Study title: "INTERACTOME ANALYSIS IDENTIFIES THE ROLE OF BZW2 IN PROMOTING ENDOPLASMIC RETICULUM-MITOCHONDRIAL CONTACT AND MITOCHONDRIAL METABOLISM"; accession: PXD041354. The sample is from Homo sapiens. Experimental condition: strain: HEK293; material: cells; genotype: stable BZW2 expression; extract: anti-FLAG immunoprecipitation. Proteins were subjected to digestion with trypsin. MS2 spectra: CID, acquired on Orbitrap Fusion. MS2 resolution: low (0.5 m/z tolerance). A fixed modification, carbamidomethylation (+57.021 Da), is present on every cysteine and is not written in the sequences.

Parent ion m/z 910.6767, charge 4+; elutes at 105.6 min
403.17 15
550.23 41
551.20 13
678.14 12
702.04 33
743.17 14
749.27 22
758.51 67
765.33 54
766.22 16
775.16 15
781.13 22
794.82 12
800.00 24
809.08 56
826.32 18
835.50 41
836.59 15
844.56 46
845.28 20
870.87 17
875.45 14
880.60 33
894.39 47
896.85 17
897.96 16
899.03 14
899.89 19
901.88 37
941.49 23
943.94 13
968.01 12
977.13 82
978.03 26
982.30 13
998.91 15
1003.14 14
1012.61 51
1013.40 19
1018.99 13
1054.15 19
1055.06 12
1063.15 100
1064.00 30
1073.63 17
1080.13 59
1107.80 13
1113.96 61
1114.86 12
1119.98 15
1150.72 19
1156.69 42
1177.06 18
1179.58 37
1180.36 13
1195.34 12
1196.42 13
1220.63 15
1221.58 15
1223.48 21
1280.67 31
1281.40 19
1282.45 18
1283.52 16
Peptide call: EALK(+8.01)DEYDDLSDLTAAQQETLSDWESQFTFK(+8.01)
Match confidence: confident, 99%
Calculated mass: 3638.6759 Da
Share of listed intensity explained: 53%
Bonds covered: 16 of 30
From protein: Membrane-associated progesterone receptor component 1 (PGRMC1, O00264)
Measured neutral mass: 3638.678 Da
Order not shown by the fragments: E1-L10, Q18-L21, T29-K31
Annotation: 403.17 -> y3, 550.23 -> y4, 678.14 -> y5, 765.33 -> y6, 894.39 -> y7, 1195.34 -> y9, 941.49 -> y15++, 977.13 -> y16++, 1012.61 -> y17++, 1063.15 -> y18++, 1119.98 -> y19++, 1177.06 -> y20++, 1220.63 -> y21++, 702.04 -> b12++, 758.51 -> b13++, 809.08 -> b14++, 844.56 -> b15++, 943.94 -> b17++, 1179.58 -> b21++, 1223.48 -> b22++, 1280.67 -> b23++, 835.50 -> b15-H2O++, 870.87 -> b16-H2O++, 998.91 -> b18-H2O++, 551.20 -> y4 isotope, 766.22 -> y6 isotope